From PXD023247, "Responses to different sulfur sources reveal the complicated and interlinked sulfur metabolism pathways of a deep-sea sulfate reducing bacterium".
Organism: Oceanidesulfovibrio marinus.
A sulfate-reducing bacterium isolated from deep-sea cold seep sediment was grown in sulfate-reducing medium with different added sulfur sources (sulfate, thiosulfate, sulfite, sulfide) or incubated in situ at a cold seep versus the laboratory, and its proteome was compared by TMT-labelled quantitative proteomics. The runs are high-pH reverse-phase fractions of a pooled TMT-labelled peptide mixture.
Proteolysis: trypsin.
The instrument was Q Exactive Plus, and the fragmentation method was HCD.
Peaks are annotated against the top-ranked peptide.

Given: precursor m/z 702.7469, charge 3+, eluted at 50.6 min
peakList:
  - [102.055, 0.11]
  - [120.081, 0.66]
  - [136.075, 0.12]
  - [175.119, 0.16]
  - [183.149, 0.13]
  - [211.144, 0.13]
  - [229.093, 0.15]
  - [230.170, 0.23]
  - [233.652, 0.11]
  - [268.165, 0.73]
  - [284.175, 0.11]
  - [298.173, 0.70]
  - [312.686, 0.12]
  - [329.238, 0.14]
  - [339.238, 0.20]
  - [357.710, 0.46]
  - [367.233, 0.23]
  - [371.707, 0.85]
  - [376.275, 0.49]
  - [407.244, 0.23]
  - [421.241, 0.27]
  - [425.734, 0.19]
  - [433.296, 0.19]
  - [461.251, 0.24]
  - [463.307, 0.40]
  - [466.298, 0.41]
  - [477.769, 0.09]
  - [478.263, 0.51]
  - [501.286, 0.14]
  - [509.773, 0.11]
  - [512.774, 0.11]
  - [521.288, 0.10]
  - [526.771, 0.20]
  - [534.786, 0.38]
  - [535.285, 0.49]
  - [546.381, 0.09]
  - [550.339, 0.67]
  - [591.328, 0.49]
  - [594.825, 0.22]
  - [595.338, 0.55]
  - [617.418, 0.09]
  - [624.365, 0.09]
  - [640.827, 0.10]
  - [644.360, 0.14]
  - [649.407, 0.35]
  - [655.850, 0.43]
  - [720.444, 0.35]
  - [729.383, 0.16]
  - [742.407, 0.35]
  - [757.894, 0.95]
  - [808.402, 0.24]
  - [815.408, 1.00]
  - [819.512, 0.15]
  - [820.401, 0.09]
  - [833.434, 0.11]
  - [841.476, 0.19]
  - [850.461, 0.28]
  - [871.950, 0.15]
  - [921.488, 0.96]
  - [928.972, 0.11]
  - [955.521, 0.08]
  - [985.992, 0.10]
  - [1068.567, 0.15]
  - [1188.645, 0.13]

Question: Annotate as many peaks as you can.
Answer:
- 376.275: y1
- 463.307: y2
- 550.339: y3
- 649.407: y4
- 720.444: y5
- 819.512: y6
- 501.286: b3
- 808.402: b6
- 921.488: b7
- 1188.645: b10
- 268.165: internal PLG
- 367.233: internal PLGV
- 466.298: internal PLGVV
- 136.075: immonium Y
- 230.170: cleaved tag

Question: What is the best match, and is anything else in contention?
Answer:
1. (+229.16)-GVN(+0.98)SGYIPLGVVAVSSK(+229.16): probable

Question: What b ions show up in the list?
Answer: b3, b6, b7 and b10.

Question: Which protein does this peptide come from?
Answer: Taurine--pyruvate aminotransferase (DQK91_07535, A0A6P1ZJ40), residues 275 to 291.

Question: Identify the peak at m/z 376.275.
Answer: Peak at m/z 376.275, assigned y1: the last residue (K), charge 1+.